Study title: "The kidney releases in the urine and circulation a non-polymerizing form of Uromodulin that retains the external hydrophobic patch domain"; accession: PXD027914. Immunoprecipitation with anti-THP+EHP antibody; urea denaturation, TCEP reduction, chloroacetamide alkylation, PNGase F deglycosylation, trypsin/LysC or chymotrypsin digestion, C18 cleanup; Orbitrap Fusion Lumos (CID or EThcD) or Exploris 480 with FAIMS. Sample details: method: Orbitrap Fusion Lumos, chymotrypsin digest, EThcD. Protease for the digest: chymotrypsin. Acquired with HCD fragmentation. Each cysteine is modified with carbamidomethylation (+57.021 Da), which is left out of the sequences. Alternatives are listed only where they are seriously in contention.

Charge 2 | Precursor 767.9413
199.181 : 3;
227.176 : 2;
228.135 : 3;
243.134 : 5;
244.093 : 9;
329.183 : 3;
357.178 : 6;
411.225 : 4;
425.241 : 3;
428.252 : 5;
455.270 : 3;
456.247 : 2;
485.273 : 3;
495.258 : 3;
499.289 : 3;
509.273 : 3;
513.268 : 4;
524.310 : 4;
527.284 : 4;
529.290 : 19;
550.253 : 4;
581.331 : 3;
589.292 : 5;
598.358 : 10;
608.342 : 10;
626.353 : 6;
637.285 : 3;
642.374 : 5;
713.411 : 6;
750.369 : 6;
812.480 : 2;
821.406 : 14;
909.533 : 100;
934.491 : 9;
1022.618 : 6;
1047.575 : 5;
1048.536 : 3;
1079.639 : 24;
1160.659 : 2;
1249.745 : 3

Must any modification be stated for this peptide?
No modification to report.

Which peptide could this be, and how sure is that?
VGEGLGLPVALPARW - near certain

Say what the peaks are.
{"y4": 529.29, "y5": 642.37, "y6": 713.41, "y7": 812.48, "y8": 909.53, "y8++": 455.27, "y9": 1022.62, "y10": 1079.64, "y12": 1249.75, "b5": 456.25, "b6": 513.27, "b7": 626.35, "b6-H2O": 495.26, "b7-H2O": 608.34, "a5": 428.25, "a6": 485.27, "a7": 598.36, "internal GLG": 228.14, "internal GEG": 244.09, "internal GEGL": 357.18}

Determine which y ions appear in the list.
y4, y5, y6, y7, y8, y9, y10 and y12.

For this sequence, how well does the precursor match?
Calc. m/z 767.9407, error +0.8 ppm.

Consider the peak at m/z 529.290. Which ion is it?
The peak at m/z 529.290 comes from y4, that is, the last 4 residues (PARW), charge 1+.

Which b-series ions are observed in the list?
b5, b6 and b7.